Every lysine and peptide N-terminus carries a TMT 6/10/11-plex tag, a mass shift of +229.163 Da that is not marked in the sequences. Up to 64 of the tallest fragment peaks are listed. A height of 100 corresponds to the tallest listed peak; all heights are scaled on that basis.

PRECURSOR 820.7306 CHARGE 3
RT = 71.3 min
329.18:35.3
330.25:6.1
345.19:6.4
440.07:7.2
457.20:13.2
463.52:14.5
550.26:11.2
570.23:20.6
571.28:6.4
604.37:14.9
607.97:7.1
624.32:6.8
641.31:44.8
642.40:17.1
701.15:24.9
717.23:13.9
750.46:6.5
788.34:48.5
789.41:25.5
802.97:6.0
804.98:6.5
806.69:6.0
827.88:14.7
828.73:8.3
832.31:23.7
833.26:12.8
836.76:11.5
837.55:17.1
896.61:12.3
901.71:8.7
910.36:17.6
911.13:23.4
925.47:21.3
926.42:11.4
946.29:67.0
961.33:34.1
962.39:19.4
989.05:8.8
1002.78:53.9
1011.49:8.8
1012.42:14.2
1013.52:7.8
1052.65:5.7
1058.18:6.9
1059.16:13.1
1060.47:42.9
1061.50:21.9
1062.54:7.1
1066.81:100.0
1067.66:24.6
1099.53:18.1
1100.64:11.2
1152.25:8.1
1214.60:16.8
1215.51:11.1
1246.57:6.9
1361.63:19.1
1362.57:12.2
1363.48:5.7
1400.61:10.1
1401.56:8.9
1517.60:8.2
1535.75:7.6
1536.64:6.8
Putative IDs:
1. DGMALDEVWDSSHFALQPGR 0.99
Chemical formula: C105[13C]4H163N28[15N]O34S; Monoisotopic mass: 2459.1742 Da; Error: -1.7 ppm; Bond coverage: 15 of 19; Neutral mass: 2459.170 Da; Order not shown by the fragments: G2-A4, P18-R20
What each peak is:
329.18,y3
345.19,b1
440.07,y4-NH3
457.20,y4
463.52,y8 2+
550.26,y10 2+
570.23,y5
571.28,y5 M+1
604.37,b4
607.97,y11 2+
624.32,y6-NH3
641.31,y6
642.40,y6 M+1
701.15,y12 2+
717.23,b5
750.46,y13 2+
788.34,y7
789.41,y7 M+1
827.88,b13-H2O 2+
832.31,b6
833.26,b6 M+1
836.76,b13 2+
910.36,b14 2+
925.47,y8
926.42,y8 M+1
946.29,b15 2+
961.33,b7
962.39,b7 M+1
1002.78,b16 2+
1012.42,y9
1013.52,y9 M+1
1060.47,b8
1061.50,b8 M+1
1066.81,b17 2+
1099.53,y10
1100.64,y10 M+1
1214.60,y11
1215.51,y11 M+1
1246.57,b9
1361.63,b10
1362.57,b10 M+1
1400.61,y12
1401.56,y12 M+1
1517.60,b12-H2O
1535.75,b12
1536.64,b12 M+1

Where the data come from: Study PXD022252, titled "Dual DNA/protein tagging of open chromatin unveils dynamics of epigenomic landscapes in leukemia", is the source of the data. Sampled organism(s): Homo sapiens. The protease here was trypsin. Run on LTQ Orbitrap, fragmented with CID. Fragment tolerance: 0.5 m/z.